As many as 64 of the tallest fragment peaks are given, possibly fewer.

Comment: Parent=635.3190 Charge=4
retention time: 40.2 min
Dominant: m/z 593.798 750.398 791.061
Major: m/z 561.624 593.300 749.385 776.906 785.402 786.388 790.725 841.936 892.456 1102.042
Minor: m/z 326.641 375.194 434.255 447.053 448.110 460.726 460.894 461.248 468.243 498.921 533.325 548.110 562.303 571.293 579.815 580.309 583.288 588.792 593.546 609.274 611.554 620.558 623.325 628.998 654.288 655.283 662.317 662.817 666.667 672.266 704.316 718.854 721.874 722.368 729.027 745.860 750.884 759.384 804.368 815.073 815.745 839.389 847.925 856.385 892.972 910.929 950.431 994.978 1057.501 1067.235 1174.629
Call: PAPAADMTTLAGHQQLWDTVMKR (confidence 90%)
Elemental formula: C110H176N32O33S2
Monoisotopic mass: 2537.2519 Da
Precursor mass error: -2.0 ppm
Backbone bonds with an ion: 10 of 22
Source protein: Minor tail protein (25, Q9B096)
Neutral mass: 2537.247 Da
Labelled peaks:
y14+++	561.62
y6+	749.39
y14++	841.94
y13++	785.40
y21++++	593.30
y15++	892.46
y21+++	790.73
y21++++ isotope	593.55
y7++	468.24
b7+	654.29
b15++	745.86
y9-H2O++	579.82
y16+++	629.00
b9+	856.39
y3+	434.26
y18-NH3++	1057.50
y4+	533.33
y9-NH3++	580.31
b19-NH3++	994.98

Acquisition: The material is from Mycobacterium phage Bxb1. The sample: material: purified phage particles; extract: SDS lysate, S-trap tryptic digest. The digestion used trypsin. MS instrument: timsTOF Pro 2.